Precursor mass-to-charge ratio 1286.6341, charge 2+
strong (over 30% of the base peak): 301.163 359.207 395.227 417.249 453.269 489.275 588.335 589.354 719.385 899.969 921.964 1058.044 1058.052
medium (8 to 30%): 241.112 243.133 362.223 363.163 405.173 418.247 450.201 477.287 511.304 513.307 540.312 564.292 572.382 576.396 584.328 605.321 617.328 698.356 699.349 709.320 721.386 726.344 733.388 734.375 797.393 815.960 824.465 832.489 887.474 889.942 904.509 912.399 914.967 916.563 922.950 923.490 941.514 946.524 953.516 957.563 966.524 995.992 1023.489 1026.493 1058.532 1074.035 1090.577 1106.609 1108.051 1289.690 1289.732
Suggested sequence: TNFSLYADGELDITEALMVSGAVR
Confidence: fairly high, 90%
Formula: C112H178N28O39S; Error: +0.4 ppm; Intensity explained: 18%; Backbone bonds with an ion: 8 of 23; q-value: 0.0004; Neutral mass: 2571.254 Da; Order not fixed by the main ion series: T1-F3, L5-Y6, G9-L17, S20-R24
Assigned peaks: b3 at 363.163, b4 at 450.201, y5 at 489.275, y6 at 588.335, b6-NH3 at 709.320, y7 at 719.385, b6 at 726.344, b7 at 797.393, b8 at 912.399, y18-H2O(2+) at 914.967

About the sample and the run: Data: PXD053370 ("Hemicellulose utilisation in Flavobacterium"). Organism of origin: Flavobacterium sp. F52. Recorded for this sample: strain: DSM2064 (UW101); material: whole cells; medium: minimal A medium with glucose. Peptides were produced with trypsin as the protease. For these measurements the instrument was Orbitrap Fusion.